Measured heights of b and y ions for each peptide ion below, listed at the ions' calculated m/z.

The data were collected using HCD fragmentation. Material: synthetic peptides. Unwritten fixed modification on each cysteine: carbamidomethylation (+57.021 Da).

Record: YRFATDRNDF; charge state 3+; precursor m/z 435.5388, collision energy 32
166.086[45] y1
281.113[3] y2
320.172[54] b2
455.730[16] b7++
467.240[42] b3
512.752[27] b8++
538.277[32] b4
551.257[18] y4
570.265[100] b9++
571.273[22] y9++
639.325[2] b5
666.284[37] y5
754.352[13] b6
767.332[29] y6

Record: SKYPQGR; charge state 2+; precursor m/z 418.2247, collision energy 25
175.119[1] y1
216.134[38] b2
229.130[3] y4++
232.140[1] y2
310.661[5] y5++
360.199[2] y3
374.709[5] y6++
379.198[28] b3
457.252[100] y4
620.315[84] y5

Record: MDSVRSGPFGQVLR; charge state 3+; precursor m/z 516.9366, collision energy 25
175.119[3] y1
247.075[15] b2
288.203[3] y2
334.107[2] b3
367.169[2] b7++
387.271[5] y3
408.740[4] y7++
415.695[3] b8++
489.229[1] b9++
515.330[4] y4
558.817[8] y10++
572.352[14] y5
608.352[9] y11++
651.867[76] y12++
709.381[100] y13++
719.420[5] y6
733.330[5] b7
977.451[1] b9

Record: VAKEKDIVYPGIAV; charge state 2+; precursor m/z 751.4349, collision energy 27
118.086[3] y1
171.113[8] b2
189.123[21] y2
299.208[2] b3
302.207[3] y3
428.250[5] b4
456.282[100] y5
523.798[6] b9++
556.345[3] b5
572.324[11] b10++
600.835[48] b11++
619.345[32] y6
657.377[66] b12++
666.382[4] y12++
671.372[4] b6
692.895[46] b13++
701.901[2] y13++
718.413[1] y7
784.456[11] b7
883.525[33] b8
1046.588[84] b9
1074.619[1] y10
1143.641[4] b10
1200.662[14] b11
1203.662[2] y11
1313.746[12] b12

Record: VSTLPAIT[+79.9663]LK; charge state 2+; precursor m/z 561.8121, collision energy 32
147.113[2] y1
187.108[15] b2
260.197[3] y2
288.155[12] b3
361.696[25] y6++
401.239[2] b4
418.238[2] y7++
441.211[3] y3
554.295[2] y4
722.385[100] y6
835.469[7] y7
936.517[13] y8
1023.549[12] y9

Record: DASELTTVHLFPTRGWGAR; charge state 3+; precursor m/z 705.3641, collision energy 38
175.119[57] y1
187.071[62] b2
245.132[3] y4++
274.103[30] b3
303.178[3] y3
403.146[12] b4
450.744[14] y8++
489.257[3] y4
524.278[26] y9++
546.278[20] y5
580.820[40] y10++
649.349[78] y11++
698.883[40] y12++
702.379[3] y6
749.407[60] y13++
799.931[100] y14++
856.473[60] y15++
900.480[13] y8
920.995[22] y16++
954.453[9] b9
964.510[27] y17++
1047.548[14] y9
1160.632[3] y10

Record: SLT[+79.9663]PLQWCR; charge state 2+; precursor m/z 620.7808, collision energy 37
175.119[12] y1
201.123[18] b2
335.150[10] y2
382.137[11] b3
430.216[15] y6++
521.229[29] y3
649.287[67] y4
762.372[32] y5
859.424[100] y6